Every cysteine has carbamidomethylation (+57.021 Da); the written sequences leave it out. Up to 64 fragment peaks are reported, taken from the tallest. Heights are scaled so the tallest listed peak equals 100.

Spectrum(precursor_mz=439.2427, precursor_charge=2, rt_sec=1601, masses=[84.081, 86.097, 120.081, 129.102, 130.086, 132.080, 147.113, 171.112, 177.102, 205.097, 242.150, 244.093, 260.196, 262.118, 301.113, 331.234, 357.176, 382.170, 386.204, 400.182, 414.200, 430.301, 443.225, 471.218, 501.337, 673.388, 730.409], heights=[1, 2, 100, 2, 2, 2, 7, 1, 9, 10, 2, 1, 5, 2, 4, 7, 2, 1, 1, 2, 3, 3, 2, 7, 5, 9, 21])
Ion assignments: 147.113 y1 +K, 260.196 y2 +I, 331.234 y3 +A, 430.301 y4 +V, 501.337 y5 +A, 673.388 y7 +GD, 730.409 y8 +G, 205.097 b2 +FG, 262.118 b3 +G, 129.102 y1-H2O, 130.086 y1-NH3, 177.102 a2, 171.112 internal AV, 242.150 internal AVA, 244.093 internal GDA, 301.113 internal GGDA, 357.176 internal DAVA, 84.081 immonium K-NH3, 86.097 immonium L/I, 120.081 immonium F
Leading candidate: FGGDAVAIK
Match probability: 99%
PTMs: none
Elemental formula: C40H64N10O12
Calculated mass: 876.4705 Da
Mass error: +0.4 ppm
Matched intensity: 91%
Bond coverage: 8 of 8
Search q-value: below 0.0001
Measured neutral mass: 876.471 Da

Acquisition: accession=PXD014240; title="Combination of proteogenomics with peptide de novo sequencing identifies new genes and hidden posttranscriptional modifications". The sample analysed here came from Sordaria macrospora. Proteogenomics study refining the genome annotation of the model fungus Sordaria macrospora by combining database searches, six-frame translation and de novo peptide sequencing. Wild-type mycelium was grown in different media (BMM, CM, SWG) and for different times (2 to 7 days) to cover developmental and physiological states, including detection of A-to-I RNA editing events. The sample: strain: R19027 (wild type); genotype: wild type; genome: PRJNA391581; material: mycelium; time: 7 days; medium: BMM liquid medium; method: trypsin digestion, pH 8. Cleaved with trypsin.